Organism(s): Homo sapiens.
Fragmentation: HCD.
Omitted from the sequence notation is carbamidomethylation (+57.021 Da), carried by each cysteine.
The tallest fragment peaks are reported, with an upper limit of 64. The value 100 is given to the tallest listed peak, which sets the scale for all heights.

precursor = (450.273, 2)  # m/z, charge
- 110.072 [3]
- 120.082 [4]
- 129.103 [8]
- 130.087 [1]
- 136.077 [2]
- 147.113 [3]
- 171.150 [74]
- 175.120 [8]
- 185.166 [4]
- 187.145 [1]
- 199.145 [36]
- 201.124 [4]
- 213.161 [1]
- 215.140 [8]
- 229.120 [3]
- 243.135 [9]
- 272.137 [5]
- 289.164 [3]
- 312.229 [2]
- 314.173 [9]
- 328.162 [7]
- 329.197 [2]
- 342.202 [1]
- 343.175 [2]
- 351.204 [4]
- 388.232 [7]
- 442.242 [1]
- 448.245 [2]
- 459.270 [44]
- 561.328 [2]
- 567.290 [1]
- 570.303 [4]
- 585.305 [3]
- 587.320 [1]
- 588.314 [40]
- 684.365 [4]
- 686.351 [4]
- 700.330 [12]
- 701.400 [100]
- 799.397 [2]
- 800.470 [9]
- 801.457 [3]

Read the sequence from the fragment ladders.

The neutral mass is 898.531 Da for the 2+ precursor at m/z 450.273.

Starting from water plus a proton (19.018), the y series reads from the C-terminus:
y1 175.120: +156.102 = R
y2 289.164: +114.044 = N
y3 388.232: +99.068 = V
y4 459.270: +71.038 = A
y5 588.314: +129.044 = E
y6 701.400: +113.086 = L/I
y7 800.470: +99.070 = V
What is left from the last y ion to MH+: 99.07 = V

The b ions, taken from the N-terminus, build up from a proton (1.007):
b2 199.145: +198.138 = a gap consistent with V + V
b3 312.229: +113.084 = L/I

With a calculated mass of 898.524 Da, VVLEAVNR is the matched peptide. These steps cannot tell L from I.

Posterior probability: 99%
Interpreted peaks: 171.150 is a2, 175.120 is y1, 185.166 is internal VL-CO, 199.145 is b2, 213.161 is internal VL, 215.140 is internal LE-CO, 243.135 is internal LE, 272.137 is y2-NH3, 289.164 is y2, 312.229 is b3, 314.173 is internal LEA, 342.202 is y6-H2O++, 351.204 is y6++, 388.232 is y3, 442.242 is y4-NH3, 459.270 is y4, 570.303 is y5-H2O, 588.314 is y5, 701.400 is y6, 800.470 is y7